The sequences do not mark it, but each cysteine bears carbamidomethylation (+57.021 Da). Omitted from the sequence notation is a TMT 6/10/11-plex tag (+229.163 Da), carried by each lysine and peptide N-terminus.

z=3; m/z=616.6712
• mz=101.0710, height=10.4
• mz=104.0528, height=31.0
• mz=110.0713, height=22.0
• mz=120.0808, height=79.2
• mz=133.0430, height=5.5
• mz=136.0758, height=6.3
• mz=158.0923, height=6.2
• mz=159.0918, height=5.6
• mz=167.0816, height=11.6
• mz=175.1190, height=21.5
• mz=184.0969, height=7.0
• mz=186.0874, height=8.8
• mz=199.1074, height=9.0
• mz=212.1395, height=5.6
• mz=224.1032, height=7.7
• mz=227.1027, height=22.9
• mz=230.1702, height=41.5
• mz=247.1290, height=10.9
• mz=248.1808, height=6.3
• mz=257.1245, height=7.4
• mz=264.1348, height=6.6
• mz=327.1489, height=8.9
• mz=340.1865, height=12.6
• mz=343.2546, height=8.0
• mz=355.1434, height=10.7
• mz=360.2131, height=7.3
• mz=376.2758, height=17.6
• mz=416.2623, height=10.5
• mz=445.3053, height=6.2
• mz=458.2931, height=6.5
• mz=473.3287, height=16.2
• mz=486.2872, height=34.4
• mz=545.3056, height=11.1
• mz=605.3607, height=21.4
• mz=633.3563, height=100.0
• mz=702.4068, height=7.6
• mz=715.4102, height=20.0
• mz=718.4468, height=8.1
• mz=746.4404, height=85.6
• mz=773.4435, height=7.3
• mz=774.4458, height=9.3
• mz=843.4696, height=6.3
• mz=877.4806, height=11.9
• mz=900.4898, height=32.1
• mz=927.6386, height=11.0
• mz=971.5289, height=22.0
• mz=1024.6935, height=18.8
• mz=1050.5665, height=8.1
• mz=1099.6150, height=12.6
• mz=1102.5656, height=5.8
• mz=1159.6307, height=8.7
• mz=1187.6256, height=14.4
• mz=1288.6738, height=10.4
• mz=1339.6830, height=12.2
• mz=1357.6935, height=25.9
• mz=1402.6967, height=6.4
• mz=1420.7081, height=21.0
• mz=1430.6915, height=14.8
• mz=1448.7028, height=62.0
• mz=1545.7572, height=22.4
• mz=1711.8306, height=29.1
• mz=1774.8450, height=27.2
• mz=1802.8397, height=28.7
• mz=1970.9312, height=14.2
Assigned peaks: y1 +R 175.1190 | y3 +QL 416.2623 | y4 +E 545.3056 | y6 +VA 715.4102 | y7 +Q 843.4696 | y8 +G 900.4898 | y9 +A 971.5289 | y10 +M 1102.5656 | b4 486.2872 | b5 +F 633.3563 | b6 +L 746.4404 | b7 +M 877.4806 | y1-NH3 158.0923 | a4 458.2931 | a5 605.3607 | a6 718.4468 | internal-GQ 186.0874 | internal-AGQ 257.1245 | immonium Q 101.0710 | immonium M 104.0528 | immonium F 120.0808 | whole tag 230.1702
Candidate peptides: {"AGGAFLMAGQVAEQLR": "almost certain"}
Mods: only the fixed ones; Molecular formula: C78[13C]4H135N22[15N]O23S; Precursor error: -0.5 ppm; Explained intensity: 50%; Bond coverage: 10 of 15; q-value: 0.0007; Source protein: Laminin subunit beta-3 (LAMB3, Q13751); Position in protein: 825-840; Order taken from the database: A1-A4, V11-A12, Q14-L15

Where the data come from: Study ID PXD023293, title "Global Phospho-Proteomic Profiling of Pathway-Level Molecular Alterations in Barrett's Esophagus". The sample was obtained from Homo sapiens. Sample details: material: esophageal biopsy; multiplexed: Barrett's esophagus, paired adjacent normal and non-Barrett's control biopsies. Digestion protease: trypsin. Recorded on Q Exactive HF-X. Charge deconvolution was applied to those fragments whose charge was readable.